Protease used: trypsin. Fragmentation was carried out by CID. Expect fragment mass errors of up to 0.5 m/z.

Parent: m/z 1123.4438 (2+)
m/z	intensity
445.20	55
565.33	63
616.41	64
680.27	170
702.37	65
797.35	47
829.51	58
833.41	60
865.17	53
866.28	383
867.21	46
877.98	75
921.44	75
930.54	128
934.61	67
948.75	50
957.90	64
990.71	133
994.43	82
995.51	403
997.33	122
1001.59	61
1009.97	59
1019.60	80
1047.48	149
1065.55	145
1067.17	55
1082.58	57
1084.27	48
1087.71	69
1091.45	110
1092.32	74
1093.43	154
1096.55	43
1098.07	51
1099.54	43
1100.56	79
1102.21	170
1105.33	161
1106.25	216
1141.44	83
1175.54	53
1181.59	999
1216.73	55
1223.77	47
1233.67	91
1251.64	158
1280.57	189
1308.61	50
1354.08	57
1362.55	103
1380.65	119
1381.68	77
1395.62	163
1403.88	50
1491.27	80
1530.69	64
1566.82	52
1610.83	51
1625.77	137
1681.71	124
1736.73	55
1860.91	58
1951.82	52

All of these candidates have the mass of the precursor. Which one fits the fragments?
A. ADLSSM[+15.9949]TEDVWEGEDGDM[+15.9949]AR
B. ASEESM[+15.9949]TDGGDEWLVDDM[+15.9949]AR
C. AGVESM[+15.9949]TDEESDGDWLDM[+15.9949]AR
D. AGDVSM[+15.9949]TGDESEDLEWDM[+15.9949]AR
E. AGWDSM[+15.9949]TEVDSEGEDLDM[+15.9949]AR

Choice A (ADLSSM[+15.9949]TEDVWEGEDGDM[+15.9949]AR).

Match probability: 99%
Peak labels:
- 565.33: y5
- 680.27: y6
- 833.41: b8-H2O
- 866.28: y8
- 867.21: y8 iso1
- 877.98: y15-H2O++
- 921.44: y16-H2O++
- 930.54: y16++
- 995.51: y9
- 1047.48: b10-H2O
- 1065.55: b10
- 1181.59: y10
- 1233.67: b11-H2O
- 1251.64: b11
- 1280.57: y11
- 1362.55: b12-H2O
- 1380.65: b12
- 1381.68: b12 iso1
- 1395.62: y12
- 1566.82: b14
- 1625.77: y14
- 1681.71: b15